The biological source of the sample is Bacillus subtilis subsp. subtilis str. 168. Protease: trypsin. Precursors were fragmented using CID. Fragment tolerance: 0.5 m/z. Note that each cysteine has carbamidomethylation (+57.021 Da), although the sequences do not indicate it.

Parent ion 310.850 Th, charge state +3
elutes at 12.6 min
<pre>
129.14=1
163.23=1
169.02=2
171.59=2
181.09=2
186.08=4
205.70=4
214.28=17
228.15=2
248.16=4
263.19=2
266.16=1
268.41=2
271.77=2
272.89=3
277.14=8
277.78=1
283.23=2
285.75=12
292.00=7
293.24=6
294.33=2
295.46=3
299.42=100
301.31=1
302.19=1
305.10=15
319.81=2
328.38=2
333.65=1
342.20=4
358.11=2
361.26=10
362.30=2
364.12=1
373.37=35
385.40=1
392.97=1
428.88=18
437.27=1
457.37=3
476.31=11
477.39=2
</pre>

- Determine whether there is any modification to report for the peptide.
  Modifications to report: none.

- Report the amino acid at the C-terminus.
  Lysine (K).

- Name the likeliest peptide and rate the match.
  GQRIDLTK (99%)

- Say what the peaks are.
  248.16 (y2) | 361.26 (y3) | 476.31 (y4) | 373.37 (y6++) | 186.08 (b2) | 285.75 (b5++) | 169.02 (b2-NH3) | 305.10 (p-H2O+++) | 362.30 (y3 isotope) | 477.39 (y4 isotope)